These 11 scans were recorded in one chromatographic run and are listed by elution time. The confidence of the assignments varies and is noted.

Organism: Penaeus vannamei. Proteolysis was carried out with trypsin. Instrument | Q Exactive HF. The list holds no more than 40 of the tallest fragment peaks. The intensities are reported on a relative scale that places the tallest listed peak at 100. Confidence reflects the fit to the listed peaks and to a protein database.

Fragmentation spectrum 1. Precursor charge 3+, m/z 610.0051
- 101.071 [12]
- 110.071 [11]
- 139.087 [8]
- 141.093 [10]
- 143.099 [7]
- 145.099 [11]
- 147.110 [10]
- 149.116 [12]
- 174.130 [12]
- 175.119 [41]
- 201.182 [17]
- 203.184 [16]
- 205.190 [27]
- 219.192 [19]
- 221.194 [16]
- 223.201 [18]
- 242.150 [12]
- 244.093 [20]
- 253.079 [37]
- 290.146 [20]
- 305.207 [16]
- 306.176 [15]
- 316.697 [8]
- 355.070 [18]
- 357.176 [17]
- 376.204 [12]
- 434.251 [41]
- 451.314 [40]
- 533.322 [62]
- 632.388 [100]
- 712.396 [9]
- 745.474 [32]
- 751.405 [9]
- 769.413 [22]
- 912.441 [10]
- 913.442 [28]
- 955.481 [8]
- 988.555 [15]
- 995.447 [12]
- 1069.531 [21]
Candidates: {"[+304.2054]-EVVLQDAGTC[+57.0215]K[+304.2054]": 0.75}
What each peak is:
- 101.071 [12] = imm. Q
- 110.071 [11] = n/a
- 139.087 [8] = n/a
- 141.093 [10] = n/a
- 143.099 [7] = n/a
- 145.099 [11] = n/a
- 147.110 [10] = n/a
- 149.116 [12] = n/a
- 174.130 [12] = n/a
- 175.119 [41] = n/a
- 201.182 [17] = n/a
- 203.184 [16] = n/a
- 205.190 [27] = n/a
- 219.192 [19] = n/a
- 221.194 [16] = n/a
- 223.201 [18] = n/a
- 242.150 [12] = internal LQ
- 244.093 [20] = internal QD
- 253.079 [37] = n/a
- 290.146 [20] = n/a
- 305.207 [16] = n/a
- 306.176 [15] = y2²⁺
- 316.697 [8] = n/a
- 355.070 [18] = n/a
- 357.176 [17] = internal LQD
- 376.204 [12] = y4-H2O²⁺
- 434.251 [41] = b1
- 451.314 [40] = y1
- 533.322 [62] = b2
- 632.388 [100] = b3
- 712.396 [9] = y3
- 745.474 [32] = b4
- 751.405 [9] = y4-H2O
- 769.413 [22] = y4
- 912.441 [10] = n/a
- 913.442 [28] = n/a
- 955.481 [8] = y6
- 988.555 [15] = b6
- 995.447 [12] = n/a
- 1069.531 [21] = n/a

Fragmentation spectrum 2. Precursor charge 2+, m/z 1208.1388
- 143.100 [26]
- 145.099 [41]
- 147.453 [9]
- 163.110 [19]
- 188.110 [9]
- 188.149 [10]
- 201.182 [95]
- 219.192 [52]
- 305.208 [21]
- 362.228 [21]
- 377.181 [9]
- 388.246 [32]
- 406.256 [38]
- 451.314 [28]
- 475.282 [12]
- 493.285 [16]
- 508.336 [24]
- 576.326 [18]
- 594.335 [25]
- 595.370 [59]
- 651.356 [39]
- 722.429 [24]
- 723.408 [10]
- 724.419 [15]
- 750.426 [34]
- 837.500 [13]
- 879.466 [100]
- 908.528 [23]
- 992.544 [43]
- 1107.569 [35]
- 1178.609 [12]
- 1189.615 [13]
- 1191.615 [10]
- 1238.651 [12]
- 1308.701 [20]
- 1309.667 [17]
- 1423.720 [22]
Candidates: {"[+304.2054]-TSTGVEIN[+0.9840]AGGTNALESGK[+304.2054]": 0.98}
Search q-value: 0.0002
What each peak is:
- 143.100 [26] = n/a
- 145.099 [41] = n/a
- 147.453 [9] = n/a
- 163.110 [19] = n/a
- 188.110 [9] = n/a
- 188.149 [10] = n/a
- 201.182 [95] = n/a
- 219.192 [52] = n/a
- 305.208 [21] = whole tag
- 362.228 [21] = n/a
- 377.181 [9] = n/a
- 388.246 [32] = n/a
- 406.256 [38] = b1
- 451.314 [28] = y1
- 475.282 [12] = b2-H2O
- 493.285 [16] = b2
- 508.336 [24] = y2
- 576.326 [18] = b3-H2O
- 594.335 [25] = b3
- 595.370 [59] = y3
- 651.356 [39] = b4
- 722.429 [24] = a5
- 723.408 [10] = n/a
- 724.419 [15] = y4
- 750.426 [34] = b5
- 837.500 [13] = y5
- 879.466 [100] = b6
- 908.528 [23] = y6
- 992.544 [43] = b7
- 1107.569 [35] = b8
- 1178.609 [12] = b9
- 1189.615 [13] = n/a
- 1191.615 [10] = n/a
- 1238.651 [12] = n/a
- 1308.701 [20] = y11
- 1309.667 [17] = n/a
- 1423.720 [22] = y12

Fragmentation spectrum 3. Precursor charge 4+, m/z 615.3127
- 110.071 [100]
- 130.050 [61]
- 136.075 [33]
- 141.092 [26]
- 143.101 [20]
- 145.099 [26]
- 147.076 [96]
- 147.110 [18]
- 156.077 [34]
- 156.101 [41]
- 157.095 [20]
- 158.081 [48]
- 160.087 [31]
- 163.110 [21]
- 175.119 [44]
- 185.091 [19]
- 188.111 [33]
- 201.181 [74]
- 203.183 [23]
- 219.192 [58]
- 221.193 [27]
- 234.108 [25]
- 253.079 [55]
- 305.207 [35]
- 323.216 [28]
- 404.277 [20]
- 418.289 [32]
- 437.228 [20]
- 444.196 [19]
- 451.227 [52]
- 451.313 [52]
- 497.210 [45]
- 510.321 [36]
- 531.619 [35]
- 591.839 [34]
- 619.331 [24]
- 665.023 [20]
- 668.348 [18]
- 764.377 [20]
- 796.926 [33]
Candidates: {"[+304.2054]-C[+57.0215]LGEHVC[+57.0215]K[+304.2054]PPSFFGSQ": 0.60}
What each peak is:
- 110.071 [100] = imm. H
- 130.050 [61] = y1-NH3
- 136.075 [33] = n/a
- 141.092 [26] = n/a
- 143.101 [20] = n/a
- 145.099 [26] = n/a
- 147.076 [96] = y1
- 147.110 [18] = n/a
- 156.077 [34] = n/a
- 156.101 [41] = n/a
- 157.095 [20] = n/a
- 158.081 [48] = n/a
- 160.087 [31] = n/a
- 163.110 [21] = n/a
- 175.119 [44] = n/a
- 185.091 [19] = n/a
- 188.111 [33] = n/a
- 201.181 [74] = n/a
- 203.183 [23] = n/a
- 219.192 [58] = n/a
- 221.193 [27] = n/a
- 234.108 [25] = y2
- 253.079 [55] = n/a
- 305.207 [35] = n/a
- 323.216 [28] = n/a
- 404.277 [20] = n/a
- 418.289 [32] = n/a
- 437.228 [20] = n/a
- 444.196 [19] = n/a
- 451.227 [52] = b5²⁺
- 451.313 [52] = n/a
- 497.210 [45] = n/a
- 510.321 [36] = n/a
- 531.619 [35] = b8³⁺
- 591.839 [34] = n/a
- 619.331 [24] = n/a
- 665.023 [20] = n/a
- 668.348 [18] = n/a
- 764.377 [20] = n/a
- 796.926 [33] = b8²⁺

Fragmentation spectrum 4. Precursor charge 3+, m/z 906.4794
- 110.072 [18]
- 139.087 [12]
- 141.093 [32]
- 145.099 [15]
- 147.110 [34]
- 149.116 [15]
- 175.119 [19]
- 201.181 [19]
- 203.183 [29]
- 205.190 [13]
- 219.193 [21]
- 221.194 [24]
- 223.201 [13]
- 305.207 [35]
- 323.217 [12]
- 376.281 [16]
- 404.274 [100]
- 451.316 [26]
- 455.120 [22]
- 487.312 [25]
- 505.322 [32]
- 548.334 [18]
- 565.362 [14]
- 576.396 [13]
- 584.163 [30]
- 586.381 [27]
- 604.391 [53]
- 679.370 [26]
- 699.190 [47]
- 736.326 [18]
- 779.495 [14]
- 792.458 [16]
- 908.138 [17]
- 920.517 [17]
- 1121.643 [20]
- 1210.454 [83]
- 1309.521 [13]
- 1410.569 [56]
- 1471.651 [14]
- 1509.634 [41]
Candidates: {"[+304.2054]-GSVMLQM[+15.9949]DVDTVN[+0.9840]GGLTLNK[+304.2054]": 0.85}
What each peak is:
- 110.072 [18] = n/a
- 139.087 [12] = n/a
- 141.093 [32] = n/a
- 145.099 [15] = n/a
- 147.110 [34] = n/a
- 149.116 [15] = n/a
- 175.119 [19] = n/a
- 201.181 [19] = n/a
- 203.183 [29] = n/a
- 205.190 [13] = n/a
- 219.193 [21] = n/a
- 221.194 [24] = n/a
- 223.201 [13] = n/a
- 305.207 [35] = n/a
- 323.217 [12] = n/a
- 376.281 [16] = n/a
- 404.274 [100] = n/a
- 451.316 [26] = y1
- 455.120 [22] = n/a
- 487.312 [25] = n/a
- 505.322 [32] = n/a
- 548.334 [18] = b3
- 565.362 [14] = y2
- 576.396 [13] = n/a
- 584.163 [30] = n/a
- 586.381 [27] = n/a
- 604.391 [53] = n/a
- 679.370 [26] = b4
- 699.190 [47] = n/a
- 736.326 [18] = n/a
- 779.495 [14] = y4
- 792.458 [16] = b5
- 908.138 [17] = n/a
- 920.517 [17] = b6
- 1121.643 [20] = y8
- 1210.454 [83] = n/a
- 1309.521 [13] = n/a
- 1410.569 [56] = n/a
- 1471.651 [14] = n/a
- 1509.634 [41] = n/a

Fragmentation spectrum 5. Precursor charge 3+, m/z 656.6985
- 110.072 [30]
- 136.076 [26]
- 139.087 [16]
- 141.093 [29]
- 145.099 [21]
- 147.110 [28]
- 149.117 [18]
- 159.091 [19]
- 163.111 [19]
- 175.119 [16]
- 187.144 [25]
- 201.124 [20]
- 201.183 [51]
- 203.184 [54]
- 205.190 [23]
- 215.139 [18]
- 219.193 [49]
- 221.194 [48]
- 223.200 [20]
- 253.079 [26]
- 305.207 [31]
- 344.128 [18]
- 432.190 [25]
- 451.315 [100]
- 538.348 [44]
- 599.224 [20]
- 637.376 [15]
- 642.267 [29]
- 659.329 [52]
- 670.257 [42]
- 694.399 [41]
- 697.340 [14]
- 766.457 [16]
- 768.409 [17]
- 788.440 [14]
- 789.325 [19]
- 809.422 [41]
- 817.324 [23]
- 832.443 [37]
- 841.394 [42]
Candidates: {"[+304.2054]-GSYNDILLDISK[+304.2054] plus a sodium ion in place of a proton (+21.982 Da), site not determined": 0.35}
What each peak is:
- 110.072 [30] = n/a
- 136.076 [26] = imm. Y
- 139.087 [16] = n/a
- 141.093 [29] = n/a
- 145.099 [21] = n/a
- 147.110 [28] = n/a
- 149.117 [18] = n/a
- 159.091 [19] = n/a
- 163.111 [19] = n/a
- 175.119 [16] = n/a
- 187.144 [25] = n/a
- 201.124 [20] = n/a
- 201.183 [51] = n/a
- 203.184 [54] = n/a
- 205.190 [23] = n/a
- 215.139 [18] = n/a
- 219.193 [49] = n/a
- 221.194 [48] = n/a
- 223.200 [20] = n/a
- 253.079 [26] = n/a
- 305.207 [31] = n/a
- 344.128 [18] = n/a
- 432.190 [25] = n/a
- 451.315 [100] = y1
- 538.348 [44] = y2
- 599.224 [20] = n/a
- 637.376 [15] = n/a
- 642.267 [29] = n/a
- 659.329 [52] = n/a
- 670.257 [42] = n/a
- 694.399 [41] = n/a
- 697.340 [14] = n/a
- 766.457 [16] = y4
- 768.409 [17] = n/a
- 788.440 [14] = n/a
- 789.325 [19] = n/a
- 809.422 [41] = n/a
- 817.324 [23] = n/a
- 832.443 [37] = n/a
- 841.394 [42] = n/a

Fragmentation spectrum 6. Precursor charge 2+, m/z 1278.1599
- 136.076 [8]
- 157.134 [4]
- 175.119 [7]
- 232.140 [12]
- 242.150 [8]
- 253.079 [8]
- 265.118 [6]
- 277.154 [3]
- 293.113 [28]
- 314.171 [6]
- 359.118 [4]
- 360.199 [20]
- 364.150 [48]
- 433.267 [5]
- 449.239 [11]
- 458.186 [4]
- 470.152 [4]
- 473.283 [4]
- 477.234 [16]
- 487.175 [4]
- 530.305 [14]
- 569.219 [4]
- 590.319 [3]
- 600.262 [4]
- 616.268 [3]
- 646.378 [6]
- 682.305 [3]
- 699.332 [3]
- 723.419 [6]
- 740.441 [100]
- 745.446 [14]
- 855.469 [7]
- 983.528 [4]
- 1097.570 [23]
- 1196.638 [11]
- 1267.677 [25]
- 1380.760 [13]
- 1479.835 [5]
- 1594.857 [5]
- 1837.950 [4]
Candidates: {"YEAILQNEDVIAVNQDPLGIQGR": 0.99}
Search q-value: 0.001
What each peak is:
- 136.076 [8] = imm. Y
- 157.134 [4] = n/a
- 175.119 [7] = y1
- 232.140 [12] = y2
- 242.150 [8] = internal LQ
- 253.079 [8] = n/a
- 265.118 [6] = a2
- 277.154 [3] = n/a
- 293.113 [28] = b2
- 314.171 [6] = internal EAI
- 359.118 [4] = internal NED
- 360.199 [20] = y3
- 364.150 [48] = b3
- 433.267 [5] = n/a
- 449.239 [11] = a4
- 458.186 [4] = internal NEDV
- 470.152 [4] = n/a
- 473.283 [4] = y4
- 477.234 [16] = b4
- 487.175 [4] = internal QNED
- 530.305 [14] = y5
- 569.219 [4] = n/a
- 590.319 [3] = b5
- 600.262 [4] = n/a
- 616.268 [3] = n/a
- 646.378 [6] = n/a
- 682.305 [3] = n/a
- 699.332 [3] = n/a
- 723.419 [6] = y7-NH3
- 740.441 [100] = y7
- 745.446 [14] = n/a
- 855.469 [7] = y8
- 983.528 [4] = y9
- 1097.570 [23] = y10
- 1196.638 [11] = y11
- 1267.677 [25] = y12
- 1380.760 [13] = y13
- 1479.835 [5] = y14
- 1594.857 [5] = y15
- 1837.950 [4] = y17

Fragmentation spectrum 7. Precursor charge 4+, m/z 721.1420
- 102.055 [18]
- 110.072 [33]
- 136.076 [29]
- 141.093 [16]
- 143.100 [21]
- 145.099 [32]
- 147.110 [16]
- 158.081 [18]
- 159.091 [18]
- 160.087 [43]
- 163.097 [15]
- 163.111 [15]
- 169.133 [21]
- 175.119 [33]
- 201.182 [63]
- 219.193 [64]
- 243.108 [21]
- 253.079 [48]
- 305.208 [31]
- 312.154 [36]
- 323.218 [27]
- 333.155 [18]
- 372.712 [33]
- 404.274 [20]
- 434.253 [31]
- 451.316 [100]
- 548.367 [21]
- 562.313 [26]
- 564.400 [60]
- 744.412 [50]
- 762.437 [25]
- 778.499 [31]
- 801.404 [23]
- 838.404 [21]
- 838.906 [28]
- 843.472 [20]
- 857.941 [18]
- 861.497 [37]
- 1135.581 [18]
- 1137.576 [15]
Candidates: {"[+304.2054]-EQLSVPVDINSEEQMVDVIK[+304.2054] as its M+1 isotope": 0.80, "[+304.2054]-EQLSVPVDIN[+0.9840]SEEQMVDVIK[+304.2054]": 0.05}
What each peak is (best match):
- 102.055 [18] = imm. E
- 110.072 [33] = n/a
- 136.076 [29] = n/a
- 141.093 [16] = n/a
- 143.100 [21] = n/a
- 145.099 [32] = n/a
- 147.110 [16] = n/a
- 158.081 [18] = n/a
- 159.091 [18] = n/a
- 160.087 [43] = n/a
- 163.097 [15] = n/a
- 163.111 [15] = n/a
- 169.133 [21] = n/a
- 175.119 [33] = n/a
- 201.182 [63] = n/a
- 219.193 [64] = n/a
- 243.108 [21] = n/a
- 253.079 [48] = n/a
- 305.208 [31] = n/a
- 312.154 [36] = internal PVD
- 323.218 [27] = n/a
- 333.155 [18] = n/a
- 372.712 [33] = n/a
- 404.274 [20] = n/a
- 434.253 [31] = b1
- 451.316 [100] = y1
- 548.367 [21] = n/a
- 562.313 [26] = b2
- 564.400 [60] = y2
- 744.412 [50] = b4-H2O
- 762.437 [25] = b4
- 778.499 [31] = y4
- 801.404 [23] = n/a
- 838.404 [21] = n/a
- 838.906 [28] = n/a
- 843.472 [20] = b5-H2O
- 857.941 [18] = n/a
- 861.497 [37] = b5
- 1135.581 [18] = n/a
- 1137.576 [15] = n/a

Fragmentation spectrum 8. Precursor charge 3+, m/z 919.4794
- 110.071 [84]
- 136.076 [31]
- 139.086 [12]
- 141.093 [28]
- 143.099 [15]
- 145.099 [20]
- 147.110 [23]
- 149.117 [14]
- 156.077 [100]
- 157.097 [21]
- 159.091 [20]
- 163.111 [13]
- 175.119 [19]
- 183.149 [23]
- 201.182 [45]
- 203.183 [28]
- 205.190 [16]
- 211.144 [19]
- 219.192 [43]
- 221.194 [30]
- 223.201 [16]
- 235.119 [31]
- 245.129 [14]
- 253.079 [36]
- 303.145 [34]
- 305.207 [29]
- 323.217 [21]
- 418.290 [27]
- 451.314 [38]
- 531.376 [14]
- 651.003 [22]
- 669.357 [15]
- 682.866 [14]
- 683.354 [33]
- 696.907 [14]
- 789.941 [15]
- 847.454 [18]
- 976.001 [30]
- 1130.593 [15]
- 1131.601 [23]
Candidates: {"[+304.2054]-K[+304.2054]FLEEHANDEQPFFLFH": 0.60}
What each peak is:
- 110.071 [84] = imm. H
- 136.076 [31] = n/a
- 139.086 [12] = n/a
- 141.093 [28] = n/a
- 143.099 [15] = n/a
- 145.099 [20] = n/a
- 147.110 [23] = n/a
- 149.117 [14] = n/a
- 156.077 [100] = y1
- 157.097 [21] = n/a
- 159.091 [20] = n/a
- 163.111 [13] = n/a
- 175.119 [19] = n/a
- 183.149 [23] = n/a
- 201.182 [45] = n/a
- 203.183 [28] = n/a
- 205.190 [16] = n/a
- 211.144 [19] = n/a
- 219.192 [43] = n/a
- 221.194 [30] = n/a
- 223.201 [16] = n/a
- 235.119 [31] = n/a
- 245.129 [14] = n/a
- 253.079 [36] = n/a
- 303.145 [34] = y2
- 305.207 [29] = n/a
- 323.217 [21] = n/a
- 418.290 [27] = n/a
- 451.314 [38] = n/a
- 531.376 [14] = n/a
- 651.003 [22] = n/a
- 669.357 [15] = n/a
- 682.866 [14] = n/a
- 683.354 [33] = n/a
- 696.907 [14] = b6²⁺
- 789.941 [15] = n/a
- 847.454 [18] = n/a
- 976.001 [30] = n/a
- 1130.593 [15] = n/a
- 1131.601 [23] = n/a

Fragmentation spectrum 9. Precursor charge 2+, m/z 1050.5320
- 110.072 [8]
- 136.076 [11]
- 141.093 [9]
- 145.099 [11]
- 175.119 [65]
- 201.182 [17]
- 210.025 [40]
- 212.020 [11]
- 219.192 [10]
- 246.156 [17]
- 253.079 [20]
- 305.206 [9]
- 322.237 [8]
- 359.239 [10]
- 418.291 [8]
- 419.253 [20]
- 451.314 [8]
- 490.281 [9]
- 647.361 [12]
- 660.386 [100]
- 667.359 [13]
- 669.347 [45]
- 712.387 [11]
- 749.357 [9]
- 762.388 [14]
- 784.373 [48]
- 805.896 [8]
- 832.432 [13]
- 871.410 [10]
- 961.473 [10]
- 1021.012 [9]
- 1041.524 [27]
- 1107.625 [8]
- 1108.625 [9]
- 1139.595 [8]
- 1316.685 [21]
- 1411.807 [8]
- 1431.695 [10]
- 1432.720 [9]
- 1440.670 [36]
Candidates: {"[+304.2054]-NIDDIIEEGDGIMIAR and a sodium ion in place of a proton (+21.982 Da), position not fixed by the fragments": 0.90}
What each peak is:
- 110.072 [8] = n/a
- 136.076 [11] = n/a
- 141.093 [9] = n/a
- 145.099 [11] = n/a
- 175.119 [65] = y1
- 201.182 [17] = n/a
- 210.025 [40] = n/a
- 212.020 [11] = n/a
- 219.192 [10] = n/a
- 246.156 [17] = y2
- 253.079 [20] = n/a
- 305.206 [9] = n/a
- 322.237 [8] = n/a
- 359.239 [10] = y3
- 418.291 [8] = n/a
- 419.253 [20] = b1
- 451.314 [8] = n/a
- 490.281 [9] = y4
- 647.361 [12] = n/a
- 660.386 [100] = y6
- 667.359 [13] = n/a
- 669.347 [45] = b3
- 712.387 [11] = n/a
- 749.357 [9] = n/a
- 762.388 [14] = n/a
- 784.373 [48] = b4
- 805.896 [8] = n/a
- 832.432 [13] = y8
- 871.410 [10] = n/a
- 961.473 [10] = y9
- 1021.012 [9] = n/a
- 1041.524 [27] = prec-H2O²⁺
- 1107.625 [8] = n/a
- 1108.625 [9] = n/a
- 1139.595 [8] = b7
- 1316.685 [21] = y12
- 1411.807 [8] = n/a
- 1431.695 [10] = y13
- 1432.720 [9] = n/a
- 1440.670 [36] = b10

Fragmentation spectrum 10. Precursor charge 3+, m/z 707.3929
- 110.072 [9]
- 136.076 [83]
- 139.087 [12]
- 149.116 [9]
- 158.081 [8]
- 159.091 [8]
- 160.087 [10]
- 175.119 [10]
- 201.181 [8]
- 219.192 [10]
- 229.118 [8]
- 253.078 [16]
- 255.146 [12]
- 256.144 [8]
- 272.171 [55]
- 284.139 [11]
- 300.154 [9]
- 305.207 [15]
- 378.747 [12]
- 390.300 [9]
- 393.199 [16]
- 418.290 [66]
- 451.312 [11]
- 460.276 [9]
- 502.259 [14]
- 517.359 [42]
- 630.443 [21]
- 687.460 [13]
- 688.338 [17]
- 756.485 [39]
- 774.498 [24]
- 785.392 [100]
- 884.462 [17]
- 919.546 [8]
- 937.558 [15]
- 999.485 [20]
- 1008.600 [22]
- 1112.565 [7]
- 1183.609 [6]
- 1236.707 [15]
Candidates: {"[+304.2054]-IVLGSYALDVPWTEPR": 0.75}
What each peak is:
- 110.072 [9] = n/a
- 136.076 [83] = imm. Y
- 139.087 [12] = n/a
- 149.116 [9] = n/a
- 158.081 [8] = n/a
- 159.091 [8] = imm. W
- 160.087 [10] = n/a
- 175.119 [10] = y1
- 201.181 [8] = n/a
- 219.192 [10] = n/a
- 229.118 [8] = internal LD
- 253.078 [16] = n/a
- 255.146 [12] = y2-NH3
- 256.144 [8] = internal PW-CO
- 272.171 [55] = y2
- 284.139 [11] = internal PW
- 300.154 [9] = internal ALD
- 305.207 [15] = n/a
- 378.747 [12] = n/a
- 390.300 [9] = a1
- 393.199 [16] = y6²⁺
- 418.290 [66] = b1
- 451.312 [11] = n/a
- 460.276 [9] = n/a
- 502.259 [14] = y4
- 517.359 [42] = b2
- 630.443 [21] = b3
- 687.460 [13] = b4
- 688.338 [17] = y5
- 756.485 [39] = b5-H2O
- 774.498 [24] = b5
- 785.392 [100] = y6
- 884.462 [17] = y7
- 919.546 [8] = b6-H2O
- 937.558 [15] = b6
- 999.485 [20] = y8
- 1008.600 [22] = b7
- 1112.565 [7] = y9
- 1183.609 [6] = y10
- 1236.707 [15] = b9

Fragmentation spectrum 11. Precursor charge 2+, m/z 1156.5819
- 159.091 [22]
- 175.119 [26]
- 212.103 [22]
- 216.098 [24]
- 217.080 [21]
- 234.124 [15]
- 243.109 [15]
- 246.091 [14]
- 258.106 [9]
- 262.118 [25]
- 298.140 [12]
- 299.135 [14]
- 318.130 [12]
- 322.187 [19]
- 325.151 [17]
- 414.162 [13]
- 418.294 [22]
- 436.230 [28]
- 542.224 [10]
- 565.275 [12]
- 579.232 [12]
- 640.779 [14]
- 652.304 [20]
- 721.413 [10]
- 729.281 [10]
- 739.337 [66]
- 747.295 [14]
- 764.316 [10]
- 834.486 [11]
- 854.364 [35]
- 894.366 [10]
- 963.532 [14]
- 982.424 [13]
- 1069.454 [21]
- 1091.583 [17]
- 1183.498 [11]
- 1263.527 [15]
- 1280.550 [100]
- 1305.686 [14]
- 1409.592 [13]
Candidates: {"[+304.2054]-ISSELEGAVDLSWAAGSNTT": 0.90}
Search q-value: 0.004
What each peak is:
- 159.091 [22] = imm. W
- 175.119 [26] = n/a
- 212.103 [22] = n/a
- 216.098 [24] = n/a
- 217.080 [21] = n/a
- 234.124 [15] = n/a
- 243.109 [15] = n/a
- 246.091 [14] = n/a
- 258.106 [9] = n/a
- 262.118 [25] = n/a
- 298.140 [12] = n/a
- 299.135 [14] = n/a
- 318.130 [12] = y3-NH3
- 322.187 [19] = n/a
- 325.151 [17] = n/a
- 414.162 [13] = n/a
- 418.294 [22] = b1
- 436.230 [28] = n/a
- 542.224 [10] = n/a
- 565.275 [12] = n/a
- 579.232 [12] = n/a
- 640.779 [14] = n/a
- 652.304 [20] = n/a
- 721.413 [10] = b4
- 729.281 [10] = n/a
- 739.337 [66] = n/a
- 747.295 [14] = n/a
- 764.316 [10] = n/a
- 834.486 [11] = b5
- 854.364 [35] = n/a
- 894.366 [10] = n/a
- 963.532 [14] = b6
- 982.424 [13] = n/a
- 1069.454 [21] = n/a
- 1091.583 [17] = b8
- 1183.498 [11] = n/a
- 1263.527 [15] = n/a
- 1280.550 [100] = n/a
- 1305.686 [14] = b10
- 1409.592 [13] = n/a